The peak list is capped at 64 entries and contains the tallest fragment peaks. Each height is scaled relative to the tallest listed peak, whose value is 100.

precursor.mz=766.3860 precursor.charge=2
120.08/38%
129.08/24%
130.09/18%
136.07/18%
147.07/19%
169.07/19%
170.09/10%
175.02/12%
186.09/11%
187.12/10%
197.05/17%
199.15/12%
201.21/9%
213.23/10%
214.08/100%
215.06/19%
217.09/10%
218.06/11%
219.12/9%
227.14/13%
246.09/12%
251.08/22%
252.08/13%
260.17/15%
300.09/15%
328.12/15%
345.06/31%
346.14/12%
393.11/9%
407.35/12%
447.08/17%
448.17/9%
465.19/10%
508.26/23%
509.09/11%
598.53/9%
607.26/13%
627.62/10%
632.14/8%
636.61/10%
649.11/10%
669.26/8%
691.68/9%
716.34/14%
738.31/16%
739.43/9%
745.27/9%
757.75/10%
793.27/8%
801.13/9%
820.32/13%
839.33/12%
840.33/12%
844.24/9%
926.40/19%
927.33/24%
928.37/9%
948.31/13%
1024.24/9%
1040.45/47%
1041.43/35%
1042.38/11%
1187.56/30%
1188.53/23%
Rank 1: VNMFNSTMVTFLK (99%)
Chemical formula: C69H110N16O19S2 | Theoretical neutral mass: 1530.7575 Da | Explained intensity: 48% | Bonds covered: 10 of 12 | Source protein: LD23158p (Dmel\CG2247, Q9VYW5) | Organism: Drosophila melanogaster | Precursor neutral mass: 1530.757 Da
Peak annotations: 120.08 [imm F], 129.08 [y1-H2O], 147.07 [y1], 186.09 [a2], 197.05 [b2-NH3], 214.08 [b2], 260.17 [y2], 328.12 [b3-NH3], 345.06 [b3], 508.26 [y4], 607.26 [y5], 738.31 [y6], 739.43 [y6 isotope], 839.33 [y7], 926.40 [y8], 1040.45 [y9], 1041.43 [y9 isotope], 1187.56 [y10], 1188.53 [y10 isotope]

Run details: Species listed for the study: Drosophila melanogaster and Homo sapiens. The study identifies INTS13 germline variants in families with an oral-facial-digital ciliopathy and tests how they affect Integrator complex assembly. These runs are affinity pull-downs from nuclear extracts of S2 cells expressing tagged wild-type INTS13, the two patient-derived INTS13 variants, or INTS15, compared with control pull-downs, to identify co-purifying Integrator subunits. enzyme=trypsin. Instrument: Orbitrap Fusion. Fragment m/z values are accurate only to about 0.5.